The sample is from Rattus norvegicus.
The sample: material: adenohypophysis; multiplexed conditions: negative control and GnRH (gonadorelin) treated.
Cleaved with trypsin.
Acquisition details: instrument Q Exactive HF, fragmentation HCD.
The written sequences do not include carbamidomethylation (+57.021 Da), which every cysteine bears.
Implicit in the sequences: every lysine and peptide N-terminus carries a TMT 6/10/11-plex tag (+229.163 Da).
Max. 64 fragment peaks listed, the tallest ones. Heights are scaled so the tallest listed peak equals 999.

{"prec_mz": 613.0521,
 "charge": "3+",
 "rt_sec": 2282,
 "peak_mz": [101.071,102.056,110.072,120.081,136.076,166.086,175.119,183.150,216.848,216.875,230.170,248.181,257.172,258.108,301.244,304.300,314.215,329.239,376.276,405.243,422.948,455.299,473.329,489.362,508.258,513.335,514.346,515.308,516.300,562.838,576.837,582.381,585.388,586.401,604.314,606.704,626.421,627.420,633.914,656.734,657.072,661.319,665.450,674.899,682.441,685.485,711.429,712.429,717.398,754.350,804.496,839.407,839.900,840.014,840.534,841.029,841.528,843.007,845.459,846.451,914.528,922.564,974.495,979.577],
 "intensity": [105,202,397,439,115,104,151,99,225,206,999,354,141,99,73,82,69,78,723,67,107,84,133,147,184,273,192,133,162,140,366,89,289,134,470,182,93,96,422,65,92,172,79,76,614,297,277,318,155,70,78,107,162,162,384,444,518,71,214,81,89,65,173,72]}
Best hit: YDSSLKPVLK
Estimated confidence: 0.90
Modified residues: only the fixed ones; Theoretical neutral mass: 1836.1329 Da; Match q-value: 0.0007; Species: Rattus norvegicus; Stretches of unproven order: Y1-D2, S3-K6, P7-V8
Annotation: 136.076 [imm Y]; 230.170 [tag ion]; 376.276 [y1]; 489.362 [y2]; 508.258 [b2]; 576.837 [b6++]; 665.450 [y8++]; 674.899 [b8++]; 685.485 [y4]
Probably co-isolated: GTSEIQELPPPEKPLK [z=4] - 604.314 [b4]; 717.398 [b5]; 845.459 [b6]; 974.495 [b7]